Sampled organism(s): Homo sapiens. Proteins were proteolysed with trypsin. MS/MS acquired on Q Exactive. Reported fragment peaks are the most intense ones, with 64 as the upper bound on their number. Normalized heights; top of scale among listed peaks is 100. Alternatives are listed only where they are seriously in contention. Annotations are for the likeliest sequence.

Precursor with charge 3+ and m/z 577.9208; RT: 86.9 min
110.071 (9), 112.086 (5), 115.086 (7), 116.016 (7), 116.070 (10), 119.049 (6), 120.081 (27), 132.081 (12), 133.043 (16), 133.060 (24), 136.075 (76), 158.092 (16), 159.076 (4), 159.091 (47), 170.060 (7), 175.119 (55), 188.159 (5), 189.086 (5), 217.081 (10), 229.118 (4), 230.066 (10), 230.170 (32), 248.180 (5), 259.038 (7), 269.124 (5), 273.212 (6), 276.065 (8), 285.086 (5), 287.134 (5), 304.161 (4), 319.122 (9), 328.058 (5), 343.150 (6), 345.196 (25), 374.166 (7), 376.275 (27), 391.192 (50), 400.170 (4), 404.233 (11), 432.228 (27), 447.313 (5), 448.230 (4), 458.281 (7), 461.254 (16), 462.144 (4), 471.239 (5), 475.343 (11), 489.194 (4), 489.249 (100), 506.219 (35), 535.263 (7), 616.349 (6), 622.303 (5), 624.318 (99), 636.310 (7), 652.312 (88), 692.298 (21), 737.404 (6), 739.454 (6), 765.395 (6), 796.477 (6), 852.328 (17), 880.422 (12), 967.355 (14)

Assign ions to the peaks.
112.086 imm(R-NH3) | 133.043 imm(C(cam)) | 136.075 imm(Y) | 158.092 y1-NH3 | 159.091 imm(W) | 175.119 y1 | 189.086 int SE-CO | 217.081 int SE | 229.118 int ID | 230.170 intact tag | 276.065 int DC[Carbamidomethyl] | 287.134 y2-NH3 | 304.161 y2 | 345.196 b1 | 374.166 y3-NH3 | 391.192 y3 | 404.233 a2 | 432.228 b2 | 461.254 a3 | 462.144 int DC[Carbamidomethyl]W | 471.239 b3-H2O | 489.194 y4-NH3 | 489.249 b3 | 506.219 y4 | 624.318 a4 | 652.312 b4 | 692.298 y5 | 737.404 a5 | 765.395 b5 | 852.328 y6 | 880.422 b6 | 967.355 y7

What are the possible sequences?
[TMT6plex]-DSGYIDC[Carbamidomethyl]WDSER 99%

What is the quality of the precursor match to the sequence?
Compared with the calculated m/z (577.9209), the error amounts to -0.2 ppm.

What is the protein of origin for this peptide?
LIM and calponin homology domains-containing protein 1 (LIMCH1, Q9UPQ0), residues 176 to 187.